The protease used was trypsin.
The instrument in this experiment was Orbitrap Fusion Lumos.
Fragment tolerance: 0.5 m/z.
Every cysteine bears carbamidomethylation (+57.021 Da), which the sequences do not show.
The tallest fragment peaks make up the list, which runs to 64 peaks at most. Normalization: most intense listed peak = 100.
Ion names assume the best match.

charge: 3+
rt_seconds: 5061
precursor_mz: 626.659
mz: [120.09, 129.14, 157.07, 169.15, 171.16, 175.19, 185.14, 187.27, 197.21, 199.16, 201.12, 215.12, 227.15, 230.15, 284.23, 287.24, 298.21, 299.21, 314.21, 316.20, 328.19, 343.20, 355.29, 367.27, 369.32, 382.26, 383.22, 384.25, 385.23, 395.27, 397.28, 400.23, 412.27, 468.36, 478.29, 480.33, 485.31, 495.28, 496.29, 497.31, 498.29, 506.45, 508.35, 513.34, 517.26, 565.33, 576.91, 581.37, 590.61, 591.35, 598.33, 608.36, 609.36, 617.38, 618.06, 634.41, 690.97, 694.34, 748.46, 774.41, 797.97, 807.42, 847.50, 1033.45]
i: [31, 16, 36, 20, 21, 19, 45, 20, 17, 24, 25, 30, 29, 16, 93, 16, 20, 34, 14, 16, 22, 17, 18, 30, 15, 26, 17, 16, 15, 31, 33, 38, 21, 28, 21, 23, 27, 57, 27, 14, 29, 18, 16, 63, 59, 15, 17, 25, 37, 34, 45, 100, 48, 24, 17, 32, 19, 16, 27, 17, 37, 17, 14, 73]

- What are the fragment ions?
  b3 at 284.23; y8 at 1033.45; y8++ at 517.26; b2 at 185.14; y9++ at 590.61; y13++ at 797.97; a2 or y1-H2O at 157.07; y10++ at 634.41; Imm-F at 120.09; b5 at 498.29; y12++ at 748.46; b5-H2O at 480.33; y11++ at 690.97; y1 at 175.19; a4 at 355.29; y6 at 807.42; y5 at 694.34; y4 at 565.33; y14++ at 847.50

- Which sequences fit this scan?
  SPVVDISFPEIEKFDR
How sure: 0.99

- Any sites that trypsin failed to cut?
  Cleavage did not occur after K13; the total is 1.

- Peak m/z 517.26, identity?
  m/z 517.26: y8++, the last 8 residues (PEIEKFDR), charge 2+.